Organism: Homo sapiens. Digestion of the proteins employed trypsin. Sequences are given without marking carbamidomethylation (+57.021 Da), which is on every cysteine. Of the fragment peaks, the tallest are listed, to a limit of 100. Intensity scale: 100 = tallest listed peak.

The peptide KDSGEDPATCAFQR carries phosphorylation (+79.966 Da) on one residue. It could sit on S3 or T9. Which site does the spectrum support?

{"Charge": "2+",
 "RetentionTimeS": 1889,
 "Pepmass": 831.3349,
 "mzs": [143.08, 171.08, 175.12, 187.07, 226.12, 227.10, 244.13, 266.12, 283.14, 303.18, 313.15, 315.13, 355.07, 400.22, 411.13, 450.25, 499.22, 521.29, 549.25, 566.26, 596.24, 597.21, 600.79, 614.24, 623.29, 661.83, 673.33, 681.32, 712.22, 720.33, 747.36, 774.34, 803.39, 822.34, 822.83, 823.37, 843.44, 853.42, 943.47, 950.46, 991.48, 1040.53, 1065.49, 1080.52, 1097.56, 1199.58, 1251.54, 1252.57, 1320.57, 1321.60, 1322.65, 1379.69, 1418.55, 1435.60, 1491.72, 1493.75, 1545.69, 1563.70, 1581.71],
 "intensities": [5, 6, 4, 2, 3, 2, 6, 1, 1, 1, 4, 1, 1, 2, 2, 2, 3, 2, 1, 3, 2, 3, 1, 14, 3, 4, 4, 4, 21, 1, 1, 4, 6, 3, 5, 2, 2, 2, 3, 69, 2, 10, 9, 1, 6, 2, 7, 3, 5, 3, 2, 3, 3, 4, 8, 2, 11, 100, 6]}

The observation of b6 at 712.22, y8 at 950.46 and y9 at 1065.49 is consistent with S3 and inconsistent with T9. site: S3 | peptide: KDS[Phospho]GEDPATCAFQR.

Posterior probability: 99%
Fragment matches: 175.12 y1, 187.07 internal-GE, 226.12 b2-H2O, 227.10 b2-NH3, 244.13 b2, 303.18 y2, 313.15 b3-H3PO4, 411.13 b3, 450.25 y3, 499.22 b5-H3PO4, 521.29 y4, 614.24 b6-H3PO4, 681.32 y5, 712.22 b6, 822.34 parent-H2O 2+, 822.83 parent-NH3 2+, 950.46 y8, 1065.49 y9, 1251.54 y11, 1320.57 y12-H3PO4, 1418.55 y12, 1435.60 y13-H3PO4